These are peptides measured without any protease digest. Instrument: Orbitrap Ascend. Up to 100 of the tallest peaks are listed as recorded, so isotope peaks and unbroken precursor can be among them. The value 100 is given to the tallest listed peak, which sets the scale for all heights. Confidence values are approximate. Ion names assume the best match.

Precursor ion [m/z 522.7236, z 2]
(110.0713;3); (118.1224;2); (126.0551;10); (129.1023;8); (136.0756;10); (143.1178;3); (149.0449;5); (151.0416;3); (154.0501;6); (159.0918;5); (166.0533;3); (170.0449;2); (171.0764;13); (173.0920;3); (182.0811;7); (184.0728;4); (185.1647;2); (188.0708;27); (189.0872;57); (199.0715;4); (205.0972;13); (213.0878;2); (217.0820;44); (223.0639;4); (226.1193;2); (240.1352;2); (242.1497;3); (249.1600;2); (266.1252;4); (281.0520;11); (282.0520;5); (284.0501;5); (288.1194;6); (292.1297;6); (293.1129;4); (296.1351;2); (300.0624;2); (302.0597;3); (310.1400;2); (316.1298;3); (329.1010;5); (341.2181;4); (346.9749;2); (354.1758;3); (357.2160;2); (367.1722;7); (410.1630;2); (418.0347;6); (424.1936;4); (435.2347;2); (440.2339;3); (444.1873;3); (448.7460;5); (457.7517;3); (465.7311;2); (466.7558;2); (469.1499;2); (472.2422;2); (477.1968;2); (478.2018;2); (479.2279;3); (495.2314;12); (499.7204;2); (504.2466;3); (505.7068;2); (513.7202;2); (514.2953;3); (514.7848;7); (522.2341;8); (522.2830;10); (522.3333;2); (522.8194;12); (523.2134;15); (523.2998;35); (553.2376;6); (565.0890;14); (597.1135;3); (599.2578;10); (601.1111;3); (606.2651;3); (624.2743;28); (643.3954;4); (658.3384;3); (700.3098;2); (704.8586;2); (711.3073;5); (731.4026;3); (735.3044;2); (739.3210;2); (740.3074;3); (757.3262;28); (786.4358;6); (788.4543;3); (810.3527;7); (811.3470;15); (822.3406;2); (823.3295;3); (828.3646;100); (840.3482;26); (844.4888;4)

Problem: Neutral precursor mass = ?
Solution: Subtract 1.00728 from the m/z and multiply the result by 2: 1043.433 Da.

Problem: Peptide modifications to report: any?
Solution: None.

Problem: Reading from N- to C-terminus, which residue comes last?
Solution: Residue: tryptophan (W).

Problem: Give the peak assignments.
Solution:
205.10 y1
599.26 y4
700.31 y5
757.33 y6
828.36 y7
217.08 b2
288.12 b3
292.13 b6++
711.31 b7
840.35 b8
316.13 y2-H2O
444.19 y3-H2O
739.32 y6-H2O
740.31 y6-NH3
810.35 y7-H2O
199.07 b2-H2O
822.34 b8-H2O
823.33 b8-NH3
189.09 a2
513.72 precursor-H2O++
266.13 int HQ
296.14 int GTH
367.17 int THQ
424.19 int GTHQ
110.07 H immonium
159.09 W immonium

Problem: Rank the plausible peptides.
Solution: SEAGTHQEW [high, 99%]
Probable co-eluting peptide: KEVDVSKQL/2 at m/z 523.30, with b3 357.22, b4 472.24, b6 658.34, b7 786.44, y7 788.45